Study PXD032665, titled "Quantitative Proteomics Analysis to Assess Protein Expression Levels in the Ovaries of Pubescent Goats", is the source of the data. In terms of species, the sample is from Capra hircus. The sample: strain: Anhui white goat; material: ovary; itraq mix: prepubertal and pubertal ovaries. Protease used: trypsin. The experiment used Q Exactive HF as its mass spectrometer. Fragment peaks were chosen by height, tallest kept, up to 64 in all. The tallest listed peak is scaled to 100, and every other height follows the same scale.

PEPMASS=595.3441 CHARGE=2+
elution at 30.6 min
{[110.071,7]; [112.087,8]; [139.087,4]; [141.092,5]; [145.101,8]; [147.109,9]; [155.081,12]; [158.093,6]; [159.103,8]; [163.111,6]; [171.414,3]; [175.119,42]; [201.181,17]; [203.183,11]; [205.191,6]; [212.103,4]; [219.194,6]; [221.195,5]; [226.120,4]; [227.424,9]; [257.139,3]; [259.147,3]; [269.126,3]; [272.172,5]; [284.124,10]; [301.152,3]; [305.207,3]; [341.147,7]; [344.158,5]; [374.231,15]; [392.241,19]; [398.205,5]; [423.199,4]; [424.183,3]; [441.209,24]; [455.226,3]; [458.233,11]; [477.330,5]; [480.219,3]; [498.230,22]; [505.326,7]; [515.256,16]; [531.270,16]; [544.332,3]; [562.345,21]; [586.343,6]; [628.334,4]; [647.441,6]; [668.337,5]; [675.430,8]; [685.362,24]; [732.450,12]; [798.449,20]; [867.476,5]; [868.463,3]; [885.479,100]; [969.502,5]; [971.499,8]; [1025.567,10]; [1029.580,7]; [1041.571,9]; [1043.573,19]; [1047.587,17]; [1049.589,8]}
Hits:
* [+304.2054]-SLGLGPGER 99%
Modified residues: an iTRAQ 8-plex tag on the N-terminus | Monoisotopic mass: 1188.6769 Da | Precursor error: -2.8 ppm | Share of listed intensity explained: 42% | Bond coverage: 6 of 8 | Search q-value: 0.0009 | Precursor neutral mass: 1188.674 Da
Assignments:
{[110.071,7] <unassigned>; [112.087,8] <Imm-R-NH3>; [139.087,4] <unassigned>; [141.092,5] <unassigned>; [145.101,8] <unassigned>; [147.109,9] <unassigned>; [155.081,12] <unassigned>; [158.093,6] <y1-NH3+>; [159.103,8] <unassigned>; [163.111,6] <unassigned>; [171.414,3] <unassigned>; [175.119,42] <y1+>; [201.181,17] <unassigned>; [203.183,11] <unassigned>; [205.191,6] <unassigned>; [212.103,4] <int GPG>; [219.194,6] <unassigned>; [221.195,5] <unassigned>; [226.120,4] <unassigned>; [227.424,9] <unassigned>; [257.139,3] <unassigned>; [259.147,3] <unassigned>; [269.126,3] <unassigned>; [272.172,5] <unassigned>; [284.124,10] <int PGE>; [301.152,3] <unassigned>; [305.207,3] <unassigned>; [341.147,7] <unassigned>; [344.158,5] <y3-NH3+>; [374.231,15] <unassigned>; [392.241,19] <b1+>; [398.205,5] <unassigned>; [423.199,4] <unassigned>; [424.183,3] <unassigned>; [441.209,24] <y4-NH3+>; [455.226,3] <unassigned>; [458.233,11] <y4+>; [477.330,5] <a2+>; [480.219,3] <unassigned>; [498.230,22] <y5-NH3+>; [505.326,7] <b2+>; [515.256,16] <y5+>; [531.270,16] <unassigned>; [544.332,3] <b3-H2O+>; [562.345,21] <b3+>; [586.343,6] <parent-H2O++>; [628.334,4] <y6+>; [647.441,6] <unassigned>; [668.337,5] <y7-NH3+>; [675.430,8] <b4+>; [685.362,24] <y7+>; [732.450,12] <b5+>; [798.449,20] <y8+>; [867.476,5] <unassigned>; [868.463,3] <unassigned>; [885.479,100] <unassigned>; [969.502,5] <unassigned>; [971.499,8] <unassigned>; [1025.567,10] <unassigned>; [1029.580,7] <unassigned>; [1041.571,9] <unassigned>; [1043.573,19] <unassigned>; [1047.587,17] <unassigned>; [1049.589,8] <unassigned>}